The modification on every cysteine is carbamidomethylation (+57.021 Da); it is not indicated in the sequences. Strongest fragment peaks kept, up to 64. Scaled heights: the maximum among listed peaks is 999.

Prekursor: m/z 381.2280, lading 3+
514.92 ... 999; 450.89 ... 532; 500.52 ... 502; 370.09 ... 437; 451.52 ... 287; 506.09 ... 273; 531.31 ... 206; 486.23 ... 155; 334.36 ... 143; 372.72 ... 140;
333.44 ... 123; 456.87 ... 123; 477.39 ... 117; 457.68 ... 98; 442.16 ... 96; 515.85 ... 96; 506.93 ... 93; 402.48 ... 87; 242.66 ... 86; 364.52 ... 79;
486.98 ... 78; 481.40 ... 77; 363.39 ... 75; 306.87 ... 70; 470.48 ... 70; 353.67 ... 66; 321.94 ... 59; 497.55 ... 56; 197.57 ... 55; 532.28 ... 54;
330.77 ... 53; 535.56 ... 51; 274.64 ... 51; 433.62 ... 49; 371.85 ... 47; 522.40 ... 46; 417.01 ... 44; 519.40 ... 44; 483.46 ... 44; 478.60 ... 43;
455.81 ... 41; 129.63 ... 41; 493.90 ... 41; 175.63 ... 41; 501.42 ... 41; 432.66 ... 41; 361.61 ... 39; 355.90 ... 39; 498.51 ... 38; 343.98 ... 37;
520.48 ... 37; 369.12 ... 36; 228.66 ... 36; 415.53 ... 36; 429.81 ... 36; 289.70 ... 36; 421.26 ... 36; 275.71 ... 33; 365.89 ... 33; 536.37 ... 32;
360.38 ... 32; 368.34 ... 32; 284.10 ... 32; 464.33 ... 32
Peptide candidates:
#1 LKQLQEQVR, probability 0.85
PTMs: none
Calculated mass: 1140.6615 Da
Measured neutral mass: 1140.662 Da
Residues the ladder does not order: Q3-L4, Q7-R9
Labelled peaks: 242.66 -> b4++; 402.48 -> y3; 450.89 -> y7++; 483.46 -> b4; 506.09 -> y8-H2O++; 514.92 -> y8++; 531.31 -> y4; 532.28 -> y4 isotope

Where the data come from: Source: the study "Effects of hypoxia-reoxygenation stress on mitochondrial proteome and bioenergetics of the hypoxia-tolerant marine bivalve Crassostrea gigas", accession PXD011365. Source organism: Magallana gigas. Sample details: material: gill mitochondria; extract: phosphoprotein-enriched mitochondrial proteins. Proteolysis: trypsin. Expect fragment mass errors of up to 0.5 m/z.